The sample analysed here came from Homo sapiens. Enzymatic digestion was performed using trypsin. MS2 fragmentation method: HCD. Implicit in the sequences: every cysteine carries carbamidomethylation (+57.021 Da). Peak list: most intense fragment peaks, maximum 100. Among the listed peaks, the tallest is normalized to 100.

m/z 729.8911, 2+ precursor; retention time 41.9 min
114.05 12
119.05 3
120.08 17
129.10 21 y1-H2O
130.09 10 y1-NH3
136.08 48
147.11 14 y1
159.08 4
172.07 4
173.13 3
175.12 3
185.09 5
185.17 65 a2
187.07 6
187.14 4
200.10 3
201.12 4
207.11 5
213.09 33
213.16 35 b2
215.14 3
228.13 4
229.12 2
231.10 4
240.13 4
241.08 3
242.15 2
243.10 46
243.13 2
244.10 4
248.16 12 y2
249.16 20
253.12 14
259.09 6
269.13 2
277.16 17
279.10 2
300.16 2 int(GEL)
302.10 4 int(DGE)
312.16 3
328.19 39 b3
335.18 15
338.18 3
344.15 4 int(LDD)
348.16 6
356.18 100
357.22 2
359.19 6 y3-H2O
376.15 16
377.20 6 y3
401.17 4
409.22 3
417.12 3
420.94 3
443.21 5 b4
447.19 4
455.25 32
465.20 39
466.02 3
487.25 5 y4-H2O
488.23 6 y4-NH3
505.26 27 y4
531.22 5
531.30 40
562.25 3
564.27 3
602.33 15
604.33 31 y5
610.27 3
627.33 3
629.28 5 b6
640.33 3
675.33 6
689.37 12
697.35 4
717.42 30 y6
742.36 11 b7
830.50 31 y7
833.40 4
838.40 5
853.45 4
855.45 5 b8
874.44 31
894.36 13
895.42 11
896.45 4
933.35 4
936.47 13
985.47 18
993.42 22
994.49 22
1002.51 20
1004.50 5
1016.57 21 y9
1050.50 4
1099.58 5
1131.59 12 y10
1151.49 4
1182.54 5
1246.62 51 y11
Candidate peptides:
1. VLDDGELLVQQ[+0.9840]TK, 98%
Modified residues: deamidation on Q11 | Molecular formula: C63H107N15O24 | Calculated monoisotopic mass: 1457.7613 Da | Bonds covered: 10 of 12 | Taxon: Homo sapiens | Observed mass: 1457.768 Da | Residues the ladder does not order: V1-L2, G5-E6